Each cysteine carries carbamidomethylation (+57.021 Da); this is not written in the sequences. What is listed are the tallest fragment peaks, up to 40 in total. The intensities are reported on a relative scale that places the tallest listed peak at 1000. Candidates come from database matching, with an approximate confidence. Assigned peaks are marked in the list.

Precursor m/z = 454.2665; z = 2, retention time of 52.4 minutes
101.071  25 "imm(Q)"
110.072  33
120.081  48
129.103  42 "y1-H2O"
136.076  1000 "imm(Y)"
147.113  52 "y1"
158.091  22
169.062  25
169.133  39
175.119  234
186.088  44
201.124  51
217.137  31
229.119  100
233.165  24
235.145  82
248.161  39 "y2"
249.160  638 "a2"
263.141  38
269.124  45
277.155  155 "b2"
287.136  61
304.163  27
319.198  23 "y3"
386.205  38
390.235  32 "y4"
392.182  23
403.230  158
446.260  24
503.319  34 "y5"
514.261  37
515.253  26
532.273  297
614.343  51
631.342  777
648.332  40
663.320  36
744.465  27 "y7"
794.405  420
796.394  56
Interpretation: YIQLAATK (0.99)
Molecular formula: C42H70N10O12
Intensity explained: 42%
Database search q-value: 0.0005
Observed mass: 906.518 Da
Residues whose order the peaks leave open: none

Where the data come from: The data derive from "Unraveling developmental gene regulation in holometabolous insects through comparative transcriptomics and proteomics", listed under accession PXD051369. The specimen is from Bombyx mori. Experimental condition: material: whole animal; time: egg, freshly laid (white); stage: egg. Peptides were generated by digestion with trypsin. Acquired on Orbitrap Exploris 480 with HCD.